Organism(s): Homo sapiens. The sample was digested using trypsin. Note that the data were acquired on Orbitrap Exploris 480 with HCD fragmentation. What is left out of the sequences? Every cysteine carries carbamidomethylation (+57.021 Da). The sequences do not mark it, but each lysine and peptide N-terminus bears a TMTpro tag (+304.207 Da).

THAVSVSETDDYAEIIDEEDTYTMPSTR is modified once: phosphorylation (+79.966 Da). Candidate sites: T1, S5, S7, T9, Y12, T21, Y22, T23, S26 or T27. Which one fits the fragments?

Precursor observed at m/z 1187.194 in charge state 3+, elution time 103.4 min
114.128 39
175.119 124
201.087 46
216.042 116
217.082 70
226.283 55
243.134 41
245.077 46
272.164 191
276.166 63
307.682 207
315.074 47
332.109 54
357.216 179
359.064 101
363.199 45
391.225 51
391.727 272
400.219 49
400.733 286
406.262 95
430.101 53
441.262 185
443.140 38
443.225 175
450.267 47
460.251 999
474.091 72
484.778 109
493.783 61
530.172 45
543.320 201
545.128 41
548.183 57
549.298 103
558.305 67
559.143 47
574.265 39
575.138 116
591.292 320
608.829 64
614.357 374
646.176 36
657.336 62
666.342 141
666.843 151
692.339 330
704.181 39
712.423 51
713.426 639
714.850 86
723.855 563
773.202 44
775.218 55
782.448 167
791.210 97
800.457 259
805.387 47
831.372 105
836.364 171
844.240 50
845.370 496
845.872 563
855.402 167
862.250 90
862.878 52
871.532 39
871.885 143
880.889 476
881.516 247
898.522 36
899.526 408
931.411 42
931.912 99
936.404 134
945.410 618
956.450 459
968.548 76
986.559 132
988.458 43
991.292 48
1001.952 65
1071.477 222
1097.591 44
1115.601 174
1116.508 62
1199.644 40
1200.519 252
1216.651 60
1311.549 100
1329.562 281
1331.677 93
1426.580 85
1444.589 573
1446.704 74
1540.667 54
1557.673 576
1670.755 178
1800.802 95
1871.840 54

The site that agrees with b10(2+) at 666.342, b11(2+) at 723.855 and b10 at 1331.677 is Y12 and not T9. A fit to b10(2+) at 666.342, b11(2+) at 723.855 and b8 at 1115.601 is obtained with Y12 and not with S7. Evidence: b5(2+) at 400.733, b11(2+) at 723.855 and b6 at 899.526. Fits Y12. Does not fit S5. Position of the modification: Y12. Written out: THAVSVSETDDY(+79.97)AEIIDEEDTYTMPSTR.

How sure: very high, 99%
Fragment ions:
| m/z | ion |
|---|---|
| 175.119 | y1 |
| 201.087 | internal AE |
| 216.042 | Y(ph) immonium |
| 217.082 | internal SE |
| 243.134 | internal EI |
| 245.077 | internal DE |
| 272.164 | b2(2+) |
| 276.166 | y2 |
| 307.682 | b3(2+) |
| 315.074 | internal Y(+79.97)A |
| 332.109 | internal TDD |
| 357.216 | b4(2+) |
| 359.064 | internal DY(+79.97) |
| 363.199 | y3 |
| 391.727 | b5-H2O(2+) |
| 400.733 | b5(2+) |
| 406.262 | b1 |
| 430.101 | internal DY(+79.97)A |
| 441.262 | b6-H2O(2+) |
| 443.225 | y4-NH3 |
| 450.267 | b6(2+) |
| 460.251 | y4 |
| 474.091 | internal DDY(+79.97) |
| 484.778 | b7-H2O(2+) |
| 493.783 | b7(2+) |
| 543.320 | b2 |
| 545.128 | internal DDY(+79.97)A |
| 549.298 | b8-H2O(2+) |
| 558.305 | b8(2+) |
| 559.143 | internal DY(+79.97)AE |
| 574.265 | y5-NH3 |
| 575.138 | internal TDDY(+79.97) |
| 591.292 | y5 |
| 608.829 | b9(2+) |
| 614.357 | b3 |
| 657.336 | b10-H2O(2+) |
| 666.342 | b10(2+) |
| 666.843 | b10(2+) isotope |
| 692.339 | y6 |
| 713.426 | b4 |
| 714.850 | b11-H2O(2+) |
| 723.855 | b11(2+) |
| 782.448 | b5-H2O |
| 800.457 | b5 |
| 836.364 | b12-H2O(2+) |
| 845.370 | b12(2+) |
| 845.872 | b12(2+) isotope |
| 855.402 | y7 |
| 871.532 | a6 |
| 871.885 | b13-H2O(2+) |
| 880.889 | b13(2+) |
| 881.516 | b6-H2O |
| 899.526 | b6 |
| 936.404 | b14-H2O(2+) |
| 945.410 | b14(2+) |
| 956.450 | y8 |
| 968.548 | b7-H2O |
| 986.559 | b7 |
| 1001.952 | b15(2+) |
| 1071.477 | y9 |
| 1097.591 | b8-H2O |
| 1115.601 | b8 |
| 1200.519 | y10 |
| 1216.651 | b9 |
| 1311.549 | y11-H2O |
| 1329.562 | y11 |
| 1331.677 | b10 |
| 1426.580 | y12-H2O |
| 1444.589 | y12 |
| 1446.704 | b11 |
| 1557.673 | y13 |
| 1670.755 | y14 |